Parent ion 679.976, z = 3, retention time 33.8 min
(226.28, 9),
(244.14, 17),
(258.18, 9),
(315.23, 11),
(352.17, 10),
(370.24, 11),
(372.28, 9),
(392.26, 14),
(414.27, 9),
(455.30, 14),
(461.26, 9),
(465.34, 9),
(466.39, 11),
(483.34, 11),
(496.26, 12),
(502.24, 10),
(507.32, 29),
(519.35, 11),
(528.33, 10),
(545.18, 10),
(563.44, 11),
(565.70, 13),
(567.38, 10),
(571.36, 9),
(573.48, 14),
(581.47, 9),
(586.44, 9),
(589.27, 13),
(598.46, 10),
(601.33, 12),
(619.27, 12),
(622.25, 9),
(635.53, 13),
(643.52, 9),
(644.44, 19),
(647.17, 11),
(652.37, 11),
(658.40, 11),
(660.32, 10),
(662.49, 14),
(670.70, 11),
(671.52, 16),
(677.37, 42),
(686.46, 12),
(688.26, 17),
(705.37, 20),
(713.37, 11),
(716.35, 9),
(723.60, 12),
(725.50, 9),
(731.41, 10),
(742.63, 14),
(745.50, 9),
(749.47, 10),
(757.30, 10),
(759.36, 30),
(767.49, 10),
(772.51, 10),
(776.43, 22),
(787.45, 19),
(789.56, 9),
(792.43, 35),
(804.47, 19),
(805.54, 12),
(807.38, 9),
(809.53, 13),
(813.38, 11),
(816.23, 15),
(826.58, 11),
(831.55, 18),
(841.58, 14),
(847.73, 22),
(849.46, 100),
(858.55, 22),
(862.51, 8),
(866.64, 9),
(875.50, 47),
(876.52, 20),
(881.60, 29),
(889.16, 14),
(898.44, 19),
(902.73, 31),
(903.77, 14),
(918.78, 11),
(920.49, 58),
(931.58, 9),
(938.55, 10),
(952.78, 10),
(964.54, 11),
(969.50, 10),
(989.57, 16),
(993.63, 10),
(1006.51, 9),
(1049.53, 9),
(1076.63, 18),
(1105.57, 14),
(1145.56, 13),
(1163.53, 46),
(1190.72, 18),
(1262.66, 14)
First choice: AADFNWAVGGEAGDGIDSTGK, probability 0.99
Modifications: none
Molecular formula: C87H128N24O33
Calculated monoisotopic mass: 2036.9076 Da
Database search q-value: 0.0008
Precursor neutral mass: 2036.906 Da
Marked peaks:
- 849.46: y(9)
- 920.49: y(10)
- 875.50: b(8)
- 1163.53: y(13)
- 677.37: y(7)
- 792.43: y(8)
- 759.36: b(7)-NH3
- 507.32: y(5)
- 776.43: b(7)
- 705.37: b(6)
- 876.52: b(8) iso1
- 989.57: b(10)
- 1262.66: y(14)
- 392.26: y(4)
- 519.35: b(5)
- 502.24: b(5)-NH3
- 1049.53: y(11)
- 258.18: b(3)

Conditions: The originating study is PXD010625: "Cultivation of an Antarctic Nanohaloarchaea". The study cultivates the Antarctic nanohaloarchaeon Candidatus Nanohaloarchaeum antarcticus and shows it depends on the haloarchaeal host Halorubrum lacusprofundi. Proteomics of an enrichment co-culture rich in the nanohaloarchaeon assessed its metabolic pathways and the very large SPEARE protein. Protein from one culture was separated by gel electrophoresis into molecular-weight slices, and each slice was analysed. Sample details: run type: fraction series; organism: Candidatus Nanohaloarchaeum antarcticus with Halorubrum lacusprofundi (enrichment co-culture); material: cells (whole cell protein extract); extract: SDS-PAGE gel slice, in-gel trypsin digest; fraction: gel slice 95-175 kDa. Proteolytic enzyme: trypsin. The experiment used Orbitrap Fusion Lumos as its mass spectrometer. Fragment m/z values are accurate only to about 0.5.